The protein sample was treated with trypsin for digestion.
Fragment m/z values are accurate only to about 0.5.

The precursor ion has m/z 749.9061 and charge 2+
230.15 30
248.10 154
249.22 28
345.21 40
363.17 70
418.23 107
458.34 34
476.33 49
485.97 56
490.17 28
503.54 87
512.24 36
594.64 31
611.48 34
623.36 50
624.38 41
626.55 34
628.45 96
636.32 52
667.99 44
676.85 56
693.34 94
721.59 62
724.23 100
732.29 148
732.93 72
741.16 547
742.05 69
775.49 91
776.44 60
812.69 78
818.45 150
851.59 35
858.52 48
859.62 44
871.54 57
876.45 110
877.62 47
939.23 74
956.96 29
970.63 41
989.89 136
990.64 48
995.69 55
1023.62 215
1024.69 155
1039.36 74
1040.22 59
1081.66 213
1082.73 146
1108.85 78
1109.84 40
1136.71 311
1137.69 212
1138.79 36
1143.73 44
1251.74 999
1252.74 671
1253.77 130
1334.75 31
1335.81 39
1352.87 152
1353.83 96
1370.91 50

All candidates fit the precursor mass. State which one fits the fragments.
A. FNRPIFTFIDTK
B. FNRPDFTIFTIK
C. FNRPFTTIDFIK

Answer: A (FNRPIFTFIDTK). Count of matched b and y ions: 18 for A, 5 for B and 4 for C.

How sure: high, 99%
Identified fragments: 248.10 = y2+, 363.17 = y3+, 476.33 = y4+, 623.36 = y5+, 871.54 = y7+, 1081.66 = y9+, 418.23 = b3+, 628.45 = b5+, 775.49 = b6+, 876.45 = b7+, 1023.62 = b8+, 1136.71 = b9+, 1251.74 = b10+, 1352.87 = b11+, 230.15 = y2-H2O+, 345.21 = y3-H2O+, 458.34 = y4-H2O+, 611.48 = b5-NH3+, 858.52 = b7-H2O+, 1335.81 = b11-NH3+, 995.69 = a8+, 741.16 = precursor-H2O++, 877.62 = b7+ M+1, 1024.69 = b8+ M+1, 1082.73 = y9+ M+1, 1137.69 = b9+ M+1, 1252.74 = b10+ M+1, 1353.83 = b11+ M+1